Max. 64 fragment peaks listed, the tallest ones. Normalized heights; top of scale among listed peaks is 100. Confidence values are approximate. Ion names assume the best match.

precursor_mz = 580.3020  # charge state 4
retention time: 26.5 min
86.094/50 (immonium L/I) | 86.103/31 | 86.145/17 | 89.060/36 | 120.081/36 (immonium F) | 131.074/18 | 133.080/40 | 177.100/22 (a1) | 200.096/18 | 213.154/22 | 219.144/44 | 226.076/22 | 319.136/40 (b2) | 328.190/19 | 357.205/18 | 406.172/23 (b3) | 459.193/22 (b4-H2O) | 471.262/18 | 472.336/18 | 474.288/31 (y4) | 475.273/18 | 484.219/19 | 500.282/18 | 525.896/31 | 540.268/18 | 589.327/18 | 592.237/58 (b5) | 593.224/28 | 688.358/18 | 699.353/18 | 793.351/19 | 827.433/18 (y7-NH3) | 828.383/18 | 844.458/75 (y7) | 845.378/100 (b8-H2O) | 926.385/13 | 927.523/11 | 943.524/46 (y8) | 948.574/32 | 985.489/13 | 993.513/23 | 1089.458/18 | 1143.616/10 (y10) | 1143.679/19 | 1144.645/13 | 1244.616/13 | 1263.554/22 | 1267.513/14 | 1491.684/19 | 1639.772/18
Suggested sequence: (cam)-FNSADISALAQSLVNQQVEVK, 0.40; something unlisted, 0.60
Observed mass: 2317.179 Da

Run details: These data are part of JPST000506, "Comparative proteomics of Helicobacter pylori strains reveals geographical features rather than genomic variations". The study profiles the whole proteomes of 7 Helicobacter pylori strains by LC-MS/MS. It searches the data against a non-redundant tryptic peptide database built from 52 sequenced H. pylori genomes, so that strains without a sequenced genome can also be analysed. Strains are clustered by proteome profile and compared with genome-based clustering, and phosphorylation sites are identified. Experimental condition: organism: Helicobacter pylori. Proteins were proteolysed with trypsin.